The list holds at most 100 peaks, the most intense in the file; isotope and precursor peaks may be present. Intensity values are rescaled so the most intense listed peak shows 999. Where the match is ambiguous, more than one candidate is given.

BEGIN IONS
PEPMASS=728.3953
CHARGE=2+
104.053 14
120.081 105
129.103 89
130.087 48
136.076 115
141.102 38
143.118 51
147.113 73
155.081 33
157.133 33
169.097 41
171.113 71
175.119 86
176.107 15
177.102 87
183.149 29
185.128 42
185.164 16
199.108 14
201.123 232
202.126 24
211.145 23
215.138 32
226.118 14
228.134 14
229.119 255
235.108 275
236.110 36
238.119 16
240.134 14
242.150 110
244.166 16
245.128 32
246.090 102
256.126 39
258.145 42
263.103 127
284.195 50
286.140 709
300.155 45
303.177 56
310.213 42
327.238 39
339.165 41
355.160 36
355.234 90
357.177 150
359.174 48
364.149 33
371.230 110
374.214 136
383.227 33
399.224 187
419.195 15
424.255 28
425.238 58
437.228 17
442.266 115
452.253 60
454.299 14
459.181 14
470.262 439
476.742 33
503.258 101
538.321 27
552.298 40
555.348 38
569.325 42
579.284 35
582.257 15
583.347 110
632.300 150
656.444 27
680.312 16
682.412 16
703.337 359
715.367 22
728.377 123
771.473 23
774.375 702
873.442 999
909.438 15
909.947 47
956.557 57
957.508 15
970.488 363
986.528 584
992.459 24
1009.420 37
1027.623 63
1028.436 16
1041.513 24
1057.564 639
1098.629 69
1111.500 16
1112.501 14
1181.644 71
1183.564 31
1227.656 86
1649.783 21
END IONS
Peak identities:
| m/z | ion |
|---|---|
| 175.119 | y1 |
| 303.177 | y3 |
| 374.214 | y4 |
| 503.258 | y5 |
| 632.300 | y6 |
| 703.337 | y7 |
| 774.375 | y8 |
| 873.442 | y9 |
| 437.228 | y9^2 |
| 986.528 | y10 |
| 1057.564 | y11 |
| 229.119 | b2 |
| 286.140 | b3 |
| 399.224 | b4 |
| 470.262 | b5 |
| 583.347 | b6 |
| 682.412 | b7 |
| 452.253 | b5-H2O |
| 201.123 | a2 |
| 258.145 | a3 |
| 371.230 | a4 |
| 442.266 | a5 |
| 555.348 | a6 |
| 143.118 | internal-LG-CO |
| 157.133 | internal-LA-CO |
| 171.113 | internal-LG |
| 185.128 | internal-LA |
| 242.150 | internal-GLA |
| 284.195 | internal-LGL |
| 355.234 | internal-LGLA |
| 202.126 | a2+i |
Sequence: DLGLAIVAAEEAGAR
Estimated confidence: 0.99
Runners-up: none
PTMs: none
Molecular formula: C62H106N18O22
Calculated mass: 1454.7729 Da
Error: +2.2 ppm
Precursor neutral mass: 1454.776 Da
Residues the ladder does not order: D1-L2, G13-A14

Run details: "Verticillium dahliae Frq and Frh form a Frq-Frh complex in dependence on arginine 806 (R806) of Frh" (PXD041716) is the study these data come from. Material from Verticillium dahliae JR2 was analysed. Sample details: strain: JR2; material: mycelium; medium: simulated xylem medium; time: 2 days; extract: GFP pull-down eluate. Proteins were subjected to digestion with trypsin. Source instrument: Q Exactive HF. Multiply charged fragments may be listed at their singly charged m/z, since the data were charge-deconvoluted.